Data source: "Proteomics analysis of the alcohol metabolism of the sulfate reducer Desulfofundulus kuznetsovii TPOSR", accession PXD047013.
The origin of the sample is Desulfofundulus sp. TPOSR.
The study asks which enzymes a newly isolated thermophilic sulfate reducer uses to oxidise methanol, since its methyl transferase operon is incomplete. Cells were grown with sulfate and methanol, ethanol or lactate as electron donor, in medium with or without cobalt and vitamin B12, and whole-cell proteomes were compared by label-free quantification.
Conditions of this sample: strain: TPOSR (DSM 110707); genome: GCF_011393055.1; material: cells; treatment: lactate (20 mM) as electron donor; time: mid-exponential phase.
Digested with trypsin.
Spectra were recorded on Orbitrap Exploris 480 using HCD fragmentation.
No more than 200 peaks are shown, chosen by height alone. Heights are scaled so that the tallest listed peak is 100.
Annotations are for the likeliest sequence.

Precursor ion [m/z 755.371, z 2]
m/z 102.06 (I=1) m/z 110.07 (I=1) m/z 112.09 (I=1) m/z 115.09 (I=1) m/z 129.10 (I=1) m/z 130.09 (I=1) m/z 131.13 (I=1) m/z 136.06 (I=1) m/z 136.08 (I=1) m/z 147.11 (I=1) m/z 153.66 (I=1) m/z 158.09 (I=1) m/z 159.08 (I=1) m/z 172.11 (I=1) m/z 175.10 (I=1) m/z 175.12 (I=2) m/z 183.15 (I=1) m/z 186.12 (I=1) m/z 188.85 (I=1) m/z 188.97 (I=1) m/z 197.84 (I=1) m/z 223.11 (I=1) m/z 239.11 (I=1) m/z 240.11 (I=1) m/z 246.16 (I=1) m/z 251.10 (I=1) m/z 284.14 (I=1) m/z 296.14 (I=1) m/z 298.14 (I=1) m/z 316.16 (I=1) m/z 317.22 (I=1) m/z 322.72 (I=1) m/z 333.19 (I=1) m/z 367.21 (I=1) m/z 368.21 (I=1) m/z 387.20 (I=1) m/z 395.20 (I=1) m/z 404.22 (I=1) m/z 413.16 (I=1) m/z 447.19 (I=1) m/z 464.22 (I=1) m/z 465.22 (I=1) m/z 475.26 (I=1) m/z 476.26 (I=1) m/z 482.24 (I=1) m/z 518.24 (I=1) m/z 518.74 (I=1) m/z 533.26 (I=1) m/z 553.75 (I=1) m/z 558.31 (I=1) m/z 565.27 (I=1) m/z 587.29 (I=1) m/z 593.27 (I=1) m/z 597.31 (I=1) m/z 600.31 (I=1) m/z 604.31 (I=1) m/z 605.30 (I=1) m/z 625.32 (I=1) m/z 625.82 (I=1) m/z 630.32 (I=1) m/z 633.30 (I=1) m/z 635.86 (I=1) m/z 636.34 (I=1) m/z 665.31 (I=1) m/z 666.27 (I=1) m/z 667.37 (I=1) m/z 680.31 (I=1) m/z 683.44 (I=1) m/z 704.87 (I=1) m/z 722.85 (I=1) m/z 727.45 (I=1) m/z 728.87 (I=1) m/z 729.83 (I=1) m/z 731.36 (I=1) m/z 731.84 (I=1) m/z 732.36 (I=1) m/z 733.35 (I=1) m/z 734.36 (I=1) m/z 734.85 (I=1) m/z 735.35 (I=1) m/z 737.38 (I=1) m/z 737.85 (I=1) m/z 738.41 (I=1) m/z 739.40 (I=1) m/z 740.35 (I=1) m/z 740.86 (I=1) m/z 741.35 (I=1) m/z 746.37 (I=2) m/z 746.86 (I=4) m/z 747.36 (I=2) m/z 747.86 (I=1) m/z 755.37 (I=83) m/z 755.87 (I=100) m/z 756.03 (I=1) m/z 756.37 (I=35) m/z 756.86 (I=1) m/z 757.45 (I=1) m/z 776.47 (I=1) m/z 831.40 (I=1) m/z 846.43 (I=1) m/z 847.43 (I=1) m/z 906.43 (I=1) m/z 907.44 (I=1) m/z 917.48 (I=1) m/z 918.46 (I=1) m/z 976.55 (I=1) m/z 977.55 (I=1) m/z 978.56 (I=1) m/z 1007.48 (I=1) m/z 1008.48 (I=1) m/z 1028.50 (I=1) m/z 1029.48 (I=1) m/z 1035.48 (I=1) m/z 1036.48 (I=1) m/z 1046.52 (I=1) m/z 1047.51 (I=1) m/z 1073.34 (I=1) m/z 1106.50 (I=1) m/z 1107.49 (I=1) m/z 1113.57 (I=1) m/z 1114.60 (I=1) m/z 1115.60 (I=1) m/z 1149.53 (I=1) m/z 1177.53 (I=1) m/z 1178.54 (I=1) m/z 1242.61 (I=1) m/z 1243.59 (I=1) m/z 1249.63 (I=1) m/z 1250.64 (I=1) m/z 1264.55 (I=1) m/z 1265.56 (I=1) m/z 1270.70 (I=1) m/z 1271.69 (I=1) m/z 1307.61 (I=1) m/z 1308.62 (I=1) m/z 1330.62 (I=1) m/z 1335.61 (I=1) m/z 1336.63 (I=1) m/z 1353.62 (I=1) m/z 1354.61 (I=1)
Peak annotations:
imm. E: 102.06
imm. R-NH3: 112.09
imm. Y: 136.08
y1-NH3: 158.09
AS internal: 159.08
y1: 175.12
a2: 223.11
y2: 246.16
b2: 251.10
y3-NH3: 316.16
y3: 333.19
y4-NH3: 387.20
y4: 404.22
b4-NH3: 447.19
b4: 464.22
b4 isotope: 465.22
y5: 475.26
y5 isotope: 476.26
b9++: 518.24
b9++ isotope: 518.74
b10++: 553.75
a5: 565.27
b5: 593.27
y6: 604.31
y12++: 630.32
y13-NH3++: 665.31
y7: 733.35
p-H2O++: 746.37
p-NH3++: 746.86
p-NH3++ isotope: 747.36
p-NH3++ 2nd isotope: 747.86
p++: 755.37
p++ isotope: 755.87
p++ 2nd isotope: 756.37
y8: 846.43
y8 isotope: 847.43
b8: 906.43
b8 isotope: 907.44
y9: 917.48
a9: 1007.48
a9 isotope: 1008.48
y10-H2O: 1028.50
y10-NH3: 1029.48
b9: 1035.48
b9 isotope: 1036.48
y10: 1046.52
y10 isotope: 1047.51
b10: 1106.50
b10 isotope: 1107.49
b11: 1177.53
b11 isotope: 1178.54
y12-NH3: 1242.61
b13: 1335.61
Matches:
* YSGREALEEAASAR	99%
Mods: none; Formula: C62H100N20O24; Matched intensity: 89%; Bond coverage: 11 of 13; From protein: Ribosome-binding ATPase YchF (ychF, A0A1M6IJ80); Neutral mass: 1508.727 Da; Order not shown by the fragments: Y1-S2, G3-R4